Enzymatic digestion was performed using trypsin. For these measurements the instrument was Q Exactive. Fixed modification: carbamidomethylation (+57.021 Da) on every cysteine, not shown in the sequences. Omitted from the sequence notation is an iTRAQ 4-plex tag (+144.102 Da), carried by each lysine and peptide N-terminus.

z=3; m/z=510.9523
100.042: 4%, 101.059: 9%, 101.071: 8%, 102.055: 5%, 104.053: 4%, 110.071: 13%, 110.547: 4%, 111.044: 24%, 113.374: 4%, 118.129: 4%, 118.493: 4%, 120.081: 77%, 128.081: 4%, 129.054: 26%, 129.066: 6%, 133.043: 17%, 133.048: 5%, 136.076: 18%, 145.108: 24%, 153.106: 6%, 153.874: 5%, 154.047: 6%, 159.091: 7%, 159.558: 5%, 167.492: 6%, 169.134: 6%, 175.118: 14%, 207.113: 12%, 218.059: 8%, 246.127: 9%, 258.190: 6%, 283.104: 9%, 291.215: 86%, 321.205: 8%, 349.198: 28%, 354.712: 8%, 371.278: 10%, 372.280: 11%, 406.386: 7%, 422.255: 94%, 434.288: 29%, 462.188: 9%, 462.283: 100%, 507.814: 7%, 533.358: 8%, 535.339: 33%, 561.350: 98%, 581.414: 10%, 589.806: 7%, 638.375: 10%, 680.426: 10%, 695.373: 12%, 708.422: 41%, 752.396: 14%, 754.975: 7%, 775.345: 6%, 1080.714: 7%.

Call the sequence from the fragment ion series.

With a charge of 3+, the precursor at m/z 510.9523 amounts to 1529.835 Da as a neutral molecule.

y ladder (C-terminus first), start = water + proton (19.018):
y1 291.215: +272.197 = K(+144.10)
y2 422.255: +131.040 = M
y3 535.339: +113.084 = L/I
y4 695.373: +160.034 = C(+57.02)
y5 752.396: +57.023 = G
The whole peptide (MH+) lies 778.45 above the last y ion, matching an unassigned stretch

The b ions, taken from the N-terminus, build up from a proton (1.007):
b2 349.198: +348.191 = maybe F + G, after taking off the terminal +144.10; order not shown
b3 462.283: +113.085 = L/I
b4 561.350: +99.067 = V
b5 708.422: +147.072 = F

Between the cleavages of b 708.422 and y 752.396, by the precursor mass: 71.03 = A

Putting the steps together: [348.191]LVFAGCLMK. This is not a full sequence. Mass does not tell L from I, so L stands for either.

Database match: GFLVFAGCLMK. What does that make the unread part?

[+144.1021]-GF accounts for the 348.191 gap (calc. 348.192).
Peptide mass: 1529.834 Da (calculated).

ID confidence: 0.99
Peak identities:
101.071  internal AG-CO
104.053  imm(M)
120.081  imm(F)
129.066  internal AG
133.043  imm(C(cam))
145.108  whole tag
218.059  internal GC
291.215  y1
321.205  a2
349.198  b2
422.255  y2
434.288  a3
462.283  b3
533.358  a4
535.339  y3
561.350  b4
680.426  a5
695.373  y4
708.422  b5
752.396  y5